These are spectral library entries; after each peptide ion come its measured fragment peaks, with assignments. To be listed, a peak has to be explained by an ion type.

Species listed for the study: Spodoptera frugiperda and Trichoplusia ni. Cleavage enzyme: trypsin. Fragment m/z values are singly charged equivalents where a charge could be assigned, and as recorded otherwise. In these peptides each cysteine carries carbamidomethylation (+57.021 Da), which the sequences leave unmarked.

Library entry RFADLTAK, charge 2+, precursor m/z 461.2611
129.103	21	y1-H2O
130.087	16	y1-NH3
147.113	26	y1
200.140	5	y2-H2O
201.124	2	y2-NH3
218.150	20	y2
319.199	5	y3
375.213	2	b3
414.273	2	y4-H2O
432.283	8	y4
452.256	6	p-H2O++
473.214	5	b4-NH3
490.241	63	b4
586.294	2	b5-NH3
603.326	32	b5
618.344	1	y6
676.379	13	a6
686.362	36	b6-H2O
704.374	36	b6
747.415	34	a7
757.396	4	b7-H2O
765.416	3	y7
775.410	29	b7
921.517	100	p
Estimated probability: 99%

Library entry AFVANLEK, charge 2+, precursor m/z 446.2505
120.081	54	Imm-F
129.103	3	y1-H2O
130.087	2	y1-NH3
143.118	2	int. VA-CO
147.113	5	y1
171.113	3	int. VA
186.088	6	int. AN
191.118	83	a2
200.140	2	int. NL-CO
219.113	32	b2
219.149	10	int. FV-CO
228.135	4	int. NL
243.134	3	int. LE
247.145	3	int. FV
258.145	7	y2-H2O
276.156	12	y2
285.156	20	int. VAN
299.172	8	int. ANL
318.182	3	b3
357.175	3	int. NLE
389.240	12	y3
398.239	7	int. VANL
428.213	6	int. ANLE
486.255	3	y4-NH3
503.283	15	y4
557.293	2	y5-NH3
574.321	67	y5
655.378	1	y6-H2O
656.363	2	y6-NH3
673.389	100	y6
820.457	9	y7
Estimated probability: 99%

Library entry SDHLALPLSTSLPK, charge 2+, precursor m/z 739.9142
129.102	10	y1-H2O
147.113	9	y1
183.148	3	int. LP-CO
211.145	2	int. LP
223.155	8	int. HL-CO
226.155	10	y2-H2O
244.166	54	y2
251.150	10	int. HL
280.166	3	int. PLS-H2O
298.174	3	int. PLS
312.126	3	a3
322.115	27	b3-H2O
322.184	2	int. HLA
340.125	100	b3
357.251	5	y3
367.695	3	b7++
399.224	3	int. PLST
425.214	15	a4
435.197	6	b4-H2O
444.283	6	y4
453.209	42	b4
458.747	2	b9-H2O++
496.250	7	a5
506.234	3	b5-H2O
524.246	71	b5
545.324	3	y5
599.339	7	int. PLSTSL
609.334	10	b12-H2O++
619.320	7	b6-H2O
632.359	4	y6
637.332	52	b6
696.389	2	y13++
730.911	2	p-H2O++
824.482	3	y8-H2O
842.500	78	y8
847.462	3	b8
955.584	34	y9
1026.616	64	y10
1104.557	3	b11-H2O
1139.707	31	y11
1276.761	14	y12
Estimated probability: 99%

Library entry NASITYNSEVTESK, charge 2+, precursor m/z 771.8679
136.076	2	Imm-Y
158.092	25	a2
169.062	3	b2-NH3
173.128	11	int. SI-CO
186.087	40	b2
201.124	2	int. SI
234.145	12	y2
255.109	54	b3-H2O
273.120	12	b3
284.159	3	int. SIT-H2O
302.173	3	int. SIT
363.188	5	y3
368.193	14	b4-H2O
464.237	23	y4
563.307	13	y5
692.351	3	y6
779.380	16	y7
876.406	6	y8-NH3
893.425	33	y8
1056.490	43	y9
1139.527	4	y10-H2O
1157.529	100	y10
1270.614	26	y11
1357.663	18	y12
Estimated probability: 99%